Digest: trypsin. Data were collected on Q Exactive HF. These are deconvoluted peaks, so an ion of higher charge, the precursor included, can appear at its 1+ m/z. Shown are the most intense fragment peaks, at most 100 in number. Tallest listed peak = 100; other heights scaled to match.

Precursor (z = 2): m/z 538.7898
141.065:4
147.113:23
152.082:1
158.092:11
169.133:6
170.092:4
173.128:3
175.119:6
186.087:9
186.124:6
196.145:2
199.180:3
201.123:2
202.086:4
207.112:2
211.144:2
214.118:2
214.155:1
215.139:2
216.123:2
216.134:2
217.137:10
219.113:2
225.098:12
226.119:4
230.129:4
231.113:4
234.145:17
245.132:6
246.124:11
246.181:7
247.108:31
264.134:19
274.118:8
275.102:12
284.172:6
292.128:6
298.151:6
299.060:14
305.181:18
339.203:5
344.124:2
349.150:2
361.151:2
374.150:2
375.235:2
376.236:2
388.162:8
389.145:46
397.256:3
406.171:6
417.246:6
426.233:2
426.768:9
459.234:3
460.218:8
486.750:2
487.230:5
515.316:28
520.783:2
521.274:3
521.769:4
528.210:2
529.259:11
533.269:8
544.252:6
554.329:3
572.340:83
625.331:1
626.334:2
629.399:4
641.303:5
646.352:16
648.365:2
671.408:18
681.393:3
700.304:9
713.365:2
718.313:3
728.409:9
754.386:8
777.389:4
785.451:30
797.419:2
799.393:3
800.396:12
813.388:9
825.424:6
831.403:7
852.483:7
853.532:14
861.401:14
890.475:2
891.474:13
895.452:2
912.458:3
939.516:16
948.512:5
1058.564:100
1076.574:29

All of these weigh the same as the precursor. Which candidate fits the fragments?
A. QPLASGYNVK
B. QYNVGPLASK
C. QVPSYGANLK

Answer: B
For the b and y ions, the match counts are 7 for A, 10 for B and 2 for C.

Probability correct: 0.99
Fragment matches:
147.113  y1
186.124  internal NV-CO
211.144  internal PL
214.118  internal NV
216.134  y2-H2O
234.145  y2
264.134  a2
274.118  b2-H2O
275.102  b2-NH3
292.128  b2
305.181  y3
339.203  internal GPLA
388.162  b3-H2O
389.145  b3-NH3
406.171  b3
487.230  b4-H2O
515.316  y5
544.252  b5-H2O
554.329  y6-H2O
572.340  y6
641.303  b6-H2O
671.408  y7
754.386  b7-H2O
785.451  y8
825.424  b8-H2O
912.458  b9-H2O
948.512  y9
1076.574  p